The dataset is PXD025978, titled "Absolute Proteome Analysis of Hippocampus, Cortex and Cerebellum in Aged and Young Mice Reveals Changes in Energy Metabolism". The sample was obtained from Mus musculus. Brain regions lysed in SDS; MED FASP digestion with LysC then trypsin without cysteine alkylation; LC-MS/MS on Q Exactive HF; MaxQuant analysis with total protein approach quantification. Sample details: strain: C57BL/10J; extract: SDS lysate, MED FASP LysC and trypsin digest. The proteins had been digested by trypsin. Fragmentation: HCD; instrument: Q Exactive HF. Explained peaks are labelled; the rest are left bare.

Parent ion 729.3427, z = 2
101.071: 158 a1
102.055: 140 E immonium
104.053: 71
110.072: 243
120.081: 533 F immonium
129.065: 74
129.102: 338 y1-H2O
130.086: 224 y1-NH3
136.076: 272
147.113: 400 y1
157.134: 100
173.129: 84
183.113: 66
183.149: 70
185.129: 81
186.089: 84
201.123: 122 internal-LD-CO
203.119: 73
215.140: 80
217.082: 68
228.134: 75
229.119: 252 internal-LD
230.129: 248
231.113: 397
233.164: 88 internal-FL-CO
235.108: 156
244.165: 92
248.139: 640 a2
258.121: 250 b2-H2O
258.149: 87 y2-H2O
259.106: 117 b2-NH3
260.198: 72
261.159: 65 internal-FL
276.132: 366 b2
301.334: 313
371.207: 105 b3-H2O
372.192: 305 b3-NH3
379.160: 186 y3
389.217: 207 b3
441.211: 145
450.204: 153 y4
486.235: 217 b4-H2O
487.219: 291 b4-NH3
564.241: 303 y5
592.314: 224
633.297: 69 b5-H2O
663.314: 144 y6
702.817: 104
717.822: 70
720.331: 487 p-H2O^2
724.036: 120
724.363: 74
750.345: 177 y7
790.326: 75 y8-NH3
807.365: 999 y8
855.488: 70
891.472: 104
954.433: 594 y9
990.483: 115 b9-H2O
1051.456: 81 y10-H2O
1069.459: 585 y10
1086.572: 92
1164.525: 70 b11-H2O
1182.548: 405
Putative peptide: QFLDFGSVNACEK
Certainty: confident, 99%
Modifications: none
Formula: C64H96N16O21S
Monoisotopic mass: 1456.6657 Da
Error: +3.6 ppm
Matched intensity: 68%
Source protein: [Pyruvate dehydrogenase (acetyl-transferring)] kinase isozyme 1, mitochondrial (Pdk1, Q8BFP9)
Location: 61-73
Organism: Mus musculus
Observed mass: 1456.671 Da
Stretches of unproven order: Q1-F2, C11-E12